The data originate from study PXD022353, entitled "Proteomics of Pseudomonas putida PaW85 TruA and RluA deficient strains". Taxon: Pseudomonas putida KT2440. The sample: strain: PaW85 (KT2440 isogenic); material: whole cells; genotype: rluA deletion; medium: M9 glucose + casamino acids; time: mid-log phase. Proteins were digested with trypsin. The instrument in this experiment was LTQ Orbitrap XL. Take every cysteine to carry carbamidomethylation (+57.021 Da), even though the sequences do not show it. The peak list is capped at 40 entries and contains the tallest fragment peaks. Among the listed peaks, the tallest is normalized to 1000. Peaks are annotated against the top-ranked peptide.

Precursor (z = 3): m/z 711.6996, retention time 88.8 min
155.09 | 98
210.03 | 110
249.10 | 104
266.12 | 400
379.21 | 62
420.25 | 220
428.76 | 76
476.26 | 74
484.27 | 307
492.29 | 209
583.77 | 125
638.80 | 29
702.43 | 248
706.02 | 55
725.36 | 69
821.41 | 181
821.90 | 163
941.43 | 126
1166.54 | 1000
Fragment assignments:
725.36  y6
941.43  y8
1166.54  y10
583.77  y10^2
821.41  y14^2
266.12  b2
379.21  b3
492.29  b4
702.43  b6
420.25  b7^2
484.27  b8^2
638.80  y11-H2O^2
249.10  b2-NH3
706.02  parent-NH3^3
476.26  int PLHQ
Top hit: HQLIPLHQPQTDTYQSAR - strong, 90%
Modifications: none | Elemental formula: C93H145N29O29 | Calculated monoisotopic mass: 2132.0763 Da | Precursor mass error: +0.3 ppm | Bonds covered: 8 of 17 | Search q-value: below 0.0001 | Protein match: UPF0313 protein PP_4872 (PP_4872, Q88DF3) | Position in protein: 672-689 | Protein's organism: Pseudomonas putida